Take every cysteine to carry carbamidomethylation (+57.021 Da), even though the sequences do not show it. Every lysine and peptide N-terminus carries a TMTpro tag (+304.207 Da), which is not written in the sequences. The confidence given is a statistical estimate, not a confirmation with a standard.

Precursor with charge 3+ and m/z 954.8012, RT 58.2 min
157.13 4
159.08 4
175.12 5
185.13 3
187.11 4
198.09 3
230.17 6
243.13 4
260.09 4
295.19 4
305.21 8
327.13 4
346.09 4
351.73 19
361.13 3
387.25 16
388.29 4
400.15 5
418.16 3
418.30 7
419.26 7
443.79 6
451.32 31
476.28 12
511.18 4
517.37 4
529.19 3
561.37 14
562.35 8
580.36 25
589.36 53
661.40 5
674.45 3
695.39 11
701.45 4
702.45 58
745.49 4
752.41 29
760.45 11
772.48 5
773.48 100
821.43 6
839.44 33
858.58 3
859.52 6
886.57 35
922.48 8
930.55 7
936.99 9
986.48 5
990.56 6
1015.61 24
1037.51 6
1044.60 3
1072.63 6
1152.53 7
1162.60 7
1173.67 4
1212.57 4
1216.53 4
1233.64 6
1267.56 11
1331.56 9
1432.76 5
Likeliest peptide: NGILAIEGTGSDVDDDM(+15.99)SGDEK
Assignment confidence: high, 99%
Modifications: oxidation on M17
Backbone bonds with an ion: 18 of 21
Protein: Ubiquitin carboxyl-terminal hydrolase 9X (USP9X, Q93008)
Measured neutral mass: 2861.382 Da
Fragment assignments:
451.32 y(1) +K
580.36 y(2) +E
695.39 y(3) +D
752.41 y(4) +G
839.44 y(5) +S
986.48 y(6) +M(+15.99)
1216.53 y(8) +DD
1331.56 y(9) +D
419.26 b(1) +N
476.28 b(2) +G
589.36 b(3) +I
702.45 b(4) +L
773.48 b(5) +A
886.57 b(6) +I
1015.61 b(7) +E
1072.63 b(8) +G
1173.67 b(9) +T
1432.76 b(12) +GSD
562.35 y(2)-H2O
821.43 y(5)-H2O
922.48 y(6)-CH4SO
1037.51 y(7)-CH4SO
1152.53 y(8)-CH4SO
1267.56 y(9)-CH4SO
561.37 a(3)
674.45 a(4)
745.49 a(5)
157.13 int(LA-CO)
159.08 int(GT)
185.13 int(LA)
243.13 int(IE)
260.09 int(GSD)
346.09 int(DDD)
361.13 int(TGSD)
305.21 cleaved tag

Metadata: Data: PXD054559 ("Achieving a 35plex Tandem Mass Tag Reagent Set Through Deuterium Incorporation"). The sample was prepared from Homo sapiens. Conditions of this sample: material: cells. The sample was digested using trypsin. Note that fragmentation was by HCD.